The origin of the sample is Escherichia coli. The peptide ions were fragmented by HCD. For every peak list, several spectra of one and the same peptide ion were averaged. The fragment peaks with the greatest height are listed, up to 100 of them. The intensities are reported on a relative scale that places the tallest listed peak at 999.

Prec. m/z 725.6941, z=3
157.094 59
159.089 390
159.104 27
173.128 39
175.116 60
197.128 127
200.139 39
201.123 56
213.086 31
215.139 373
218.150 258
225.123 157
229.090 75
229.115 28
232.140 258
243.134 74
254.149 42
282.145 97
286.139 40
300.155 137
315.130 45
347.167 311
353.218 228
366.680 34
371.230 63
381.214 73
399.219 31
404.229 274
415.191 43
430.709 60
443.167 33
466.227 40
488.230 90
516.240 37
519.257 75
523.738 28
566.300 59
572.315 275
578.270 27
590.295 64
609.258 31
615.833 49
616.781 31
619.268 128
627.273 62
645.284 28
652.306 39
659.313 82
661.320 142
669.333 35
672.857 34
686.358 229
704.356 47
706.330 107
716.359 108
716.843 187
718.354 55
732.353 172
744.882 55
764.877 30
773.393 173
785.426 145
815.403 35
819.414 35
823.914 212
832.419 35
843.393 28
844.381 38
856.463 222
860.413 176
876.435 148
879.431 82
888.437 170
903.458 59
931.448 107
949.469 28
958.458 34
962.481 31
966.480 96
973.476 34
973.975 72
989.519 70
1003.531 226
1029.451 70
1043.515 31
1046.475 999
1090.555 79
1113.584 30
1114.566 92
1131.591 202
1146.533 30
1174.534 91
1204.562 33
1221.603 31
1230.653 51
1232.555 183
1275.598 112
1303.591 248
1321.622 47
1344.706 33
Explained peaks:
mz,ion
175.116,y1+ +R
232.140,y2+ +G
347.167,y3+ +N[Deamidated]
572.315,y5+ +PK
785.426,y7+ +VN
856.463,y8+ +A
1003.531,y9+ +F
1131.591,y10+ +Q
566.300,y10++
1230.653,y11+ +V
615.833,y11++
243.134,b2+ +EI
300.155,b3+ +G
399.219,b4+ +V
669.333,y6-NH3+
1114.566,y10-NH3+
764.877,y15-H2O++
815.403,y16-H2O++
958.458,y19-NH3++
225.123,b2-H2O+
282.145,b3-H2O+
381.214,b4-H2O+
215.139,a2+
371.230,a4+
286.139,internal GVE
Top hit: EIGVETGGSN[Deamidated]VQFAVNPKN[Deamidated]GR, 0.99
Mods: deamidation on N10 and deamidation on N19; Calculated monoisotopic mass: 2174.0604 Da; Explained intensity: 30%; Bonds covered: 12 of 20; Taxon: Escherichia coli